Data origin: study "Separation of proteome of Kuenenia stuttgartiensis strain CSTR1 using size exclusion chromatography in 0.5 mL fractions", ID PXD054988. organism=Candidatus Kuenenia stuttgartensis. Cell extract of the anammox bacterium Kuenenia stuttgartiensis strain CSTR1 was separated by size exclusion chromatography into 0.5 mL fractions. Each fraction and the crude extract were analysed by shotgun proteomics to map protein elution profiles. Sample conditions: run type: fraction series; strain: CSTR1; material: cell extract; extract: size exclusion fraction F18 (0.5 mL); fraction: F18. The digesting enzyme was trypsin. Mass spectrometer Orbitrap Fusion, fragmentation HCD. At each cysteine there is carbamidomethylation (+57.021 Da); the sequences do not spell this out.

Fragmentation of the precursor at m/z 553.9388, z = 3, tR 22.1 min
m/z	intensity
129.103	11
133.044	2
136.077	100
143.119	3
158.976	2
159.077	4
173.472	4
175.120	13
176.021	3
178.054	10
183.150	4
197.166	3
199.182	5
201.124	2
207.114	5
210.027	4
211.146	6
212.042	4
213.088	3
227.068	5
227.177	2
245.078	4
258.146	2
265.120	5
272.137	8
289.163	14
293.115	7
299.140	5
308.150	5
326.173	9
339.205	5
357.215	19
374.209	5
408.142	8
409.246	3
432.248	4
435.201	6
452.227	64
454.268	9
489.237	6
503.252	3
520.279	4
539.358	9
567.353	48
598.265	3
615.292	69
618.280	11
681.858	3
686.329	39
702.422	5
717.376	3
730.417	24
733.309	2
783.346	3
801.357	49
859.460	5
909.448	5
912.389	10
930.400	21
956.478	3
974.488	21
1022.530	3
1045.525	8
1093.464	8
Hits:
1) KIDPLYEDAYYNR (99%)
PTMs: none
Molecular formula: C76H110N18O24
Share of listed intensity explained: 87%
Observed mass: 1658.795 Da
Order not fixed by the main ion series: K1-D3
Assignments:
- 136.077: Imm-Y
- 615.292: y4
- 452.227: y3
- 801.357: y6
- 567.353: b5
- 686.329: y5
- 730.417: b6
- 974.488: b8
- 930.400: y7
- 357.215: b3
- 289.163: y2
- 175.120: y1
- 618.280: PLYED internal
- 912.389: y7-H2O
- 326.173: IDP internal
- 539.358: a5
- 454.268: b4
- 1045.525: b9
- 272.137: y2-NH3
- 408.142: YED internal
- 1093.464: y8
- 293.115: YE internal
- 435.201: y3-NH3
- 489.237: DPLY internal
- 211.146: PL internal
- 339.205: b3-H2O
- 265.120: YE-CO internal
- 374.209: PLY internal
- 227.068: ED-H2O internal
- 702.422: a6
- 859.460: b7
- 308.150: y4^2
- 183.150: PL-CO internal
- 245.078: ED internal
- 598.265: y4-NH3
- 503.252: PLYE internal
- 213.088: DP internal
- 783.346: y6-H2O
- 956.478: b8-H2O